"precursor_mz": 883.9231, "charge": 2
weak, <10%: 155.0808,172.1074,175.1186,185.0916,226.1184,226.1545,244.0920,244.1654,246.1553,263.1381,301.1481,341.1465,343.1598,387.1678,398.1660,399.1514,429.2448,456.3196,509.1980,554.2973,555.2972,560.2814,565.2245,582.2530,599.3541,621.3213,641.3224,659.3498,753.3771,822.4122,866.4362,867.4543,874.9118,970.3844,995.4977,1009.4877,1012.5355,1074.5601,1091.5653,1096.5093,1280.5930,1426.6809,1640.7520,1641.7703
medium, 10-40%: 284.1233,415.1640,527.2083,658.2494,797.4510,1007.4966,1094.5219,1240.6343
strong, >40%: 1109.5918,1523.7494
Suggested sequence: AGDPGEMPQSPTGLGQPK
How sure: 0.99
Modified residues: none
Theoretical neutral mass: 1765.8305 Da
Backbone bonds with an ion: 10 of 17
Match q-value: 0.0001
Species: Homo sapiens
Order not fixed by the main ion series: A1-D3, Q9-S10, P11-T12, G13-L14, G15-Q16, P17-K18
Peak labels: 155.0808 = internal PG, 185.0916 = internal SP, 226.1184 = internal PQ, 226.1545 = y2-H2O, 244.0920 = b3, 244.1654 = y2, 284.1233 = internal PGE, 341.1465 = b4, 343.1598 = internal SPTG, 398.1660 = b5, 399.1514 = internal DPGE, 415.1640 = internal PGEM, 429.2448 = y4, 509.1980 = b6-H2O, 527.2083 = b6, 555.2972 = y11^2, 599.3541 = y6, 658.2494 = b7, 753.3771 = y15-H2O^2, 797.4510 = y8, 867.4543 = y9-NH3, 874.9118 = parent-H2O^2, 970.3844 = b10, 1012.5355 = y10, 1109.5918 = y11, 1240.6343 = y12, 1523.7494 = y15

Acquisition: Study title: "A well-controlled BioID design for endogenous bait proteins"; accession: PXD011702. Derived from Homo sapiens. Digest: trypsin. Instrument: Q Exactive. The peak lists were processed by MaxQuant, which moves fragments of known charge to their 1+ m/z.